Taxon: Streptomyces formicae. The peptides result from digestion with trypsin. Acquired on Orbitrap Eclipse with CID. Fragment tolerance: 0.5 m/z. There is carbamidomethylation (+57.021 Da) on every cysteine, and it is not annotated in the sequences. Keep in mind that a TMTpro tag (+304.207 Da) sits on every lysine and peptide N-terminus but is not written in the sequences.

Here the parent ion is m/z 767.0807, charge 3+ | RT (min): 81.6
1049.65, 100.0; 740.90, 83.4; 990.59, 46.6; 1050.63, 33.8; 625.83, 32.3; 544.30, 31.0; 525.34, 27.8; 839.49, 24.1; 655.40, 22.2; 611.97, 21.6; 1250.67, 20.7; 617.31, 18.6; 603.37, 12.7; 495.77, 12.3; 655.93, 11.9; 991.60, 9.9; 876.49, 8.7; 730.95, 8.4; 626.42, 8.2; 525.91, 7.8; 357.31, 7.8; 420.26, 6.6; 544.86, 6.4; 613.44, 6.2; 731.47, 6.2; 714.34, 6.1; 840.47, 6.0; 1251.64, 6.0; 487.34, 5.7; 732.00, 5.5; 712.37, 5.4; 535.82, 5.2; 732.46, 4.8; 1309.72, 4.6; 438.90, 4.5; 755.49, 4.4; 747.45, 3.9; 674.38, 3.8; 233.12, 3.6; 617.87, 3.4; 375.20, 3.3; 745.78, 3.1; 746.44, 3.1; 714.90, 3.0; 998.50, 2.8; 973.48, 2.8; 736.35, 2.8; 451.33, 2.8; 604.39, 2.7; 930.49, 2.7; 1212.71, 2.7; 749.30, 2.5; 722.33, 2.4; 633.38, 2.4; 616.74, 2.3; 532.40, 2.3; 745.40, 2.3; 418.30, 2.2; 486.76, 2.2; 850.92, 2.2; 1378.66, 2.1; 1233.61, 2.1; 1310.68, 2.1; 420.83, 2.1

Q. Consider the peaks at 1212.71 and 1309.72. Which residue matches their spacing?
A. The spacing comes out at 97.01. That corresponds to proline (P), residue mass 97.05.

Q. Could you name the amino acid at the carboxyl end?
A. R, arginine.

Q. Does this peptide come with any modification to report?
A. Nope.

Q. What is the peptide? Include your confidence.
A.
* LNTNENPYPLPEPLVER, confident

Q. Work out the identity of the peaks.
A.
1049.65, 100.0 [y9]; 740.90, 83.4 [?]; 990.59, 46.6 [b6]; 1050.63, 33.8 [y9 isotope]; 625.83, 32.3 [b8²⁺]; 544.30, 31.0 [b7²⁺]; 525.34, 27.8 [y9²⁺]; 839.49, 24.1 [y7]; 655.40, 22.2 [y11²⁺]; 611.97, 21.6 [?]; 1250.67, 20.7 [b8]; 617.31, 18.6 [b8-H2O²⁺ or b8-NH3²⁺]; 603.37, 12.7 [?]; 495.77, 12.3 [b6²⁺]; 655.93, 11.9 [?]; 991.60, 9.9 [b6 isotope]; 876.49, 8.7 [b5]; 730.95, 8.4 [b10²⁺]; 626.42, 8.2 [?]; 525.91, 7.8 [?]; 357.31, 7.8 [?]; 420.26, 6.6 [y7²⁺]; 544.86, 6.4 [?]; 613.44, 6.2 [y5]; 731.47, 6.2 [?]; 714.34, 6.1 [?]; 840.47, 6.0 [y7 isotope]; 1251.64, 6.0 [b8 isotope]; 487.34, 5.7 [?]; 732.00, 5.5 [?]; 712.37, 5.4 [y12²⁺]; 535.82, 5.2 [?]; 732.46, 4.8 [?]; 1309.72, 4.6 [y11]; 438.90, 4.5 [?]; 755.49, 4.4 [?]; 747.45, 3.9 [b4]; 674.38, 3.8 [b9²⁺]; 233.12, 3.6 [?]; 617.87, 3.4 [?]; 375.20, 3.3 [?]; 745.78, 3.1 [?]; 746.44, 3.1 [?]; 714.90, 3.0 [?]; 998.50, 2.8 [?]; 973.48, 2.8 [b6-NH3]; 736.35, 2.8 [?]; 451.33, 2.8 [?]; 604.39, 2.7 [?]; 930.49, 2.7 [?]; 1212.71, 2.7 [y10]; 749.30, 2.5 [?]; 722.33, 2.4 [?]; 633.38, 2.4 [b3]; 616.74, 2.3 [?]; 532.40, 2.3 [b2]; 745.40, 2.3 [?]; 418.30, 2.2 [b1]; 486.76, 2.2 [?]; 850.92, 2.2 [?]; 1378.66, 2.1 [?]; 1233.61, 2.1 [b8-NH3]; 1310.68, 2.1 [y11 isotope]; 420.83, 2.1 [?]

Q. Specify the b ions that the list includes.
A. b1, b2, b3, b4, b5, b6, b7, b8, b9 and b10.

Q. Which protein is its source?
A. Histidinol-phosphate aminotransferase (hisC, A0A291Q5Q3), residues 37 to 53.

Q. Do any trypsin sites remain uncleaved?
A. None were missed.

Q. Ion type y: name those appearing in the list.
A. y5, y7, y9, y10, y11 and y12.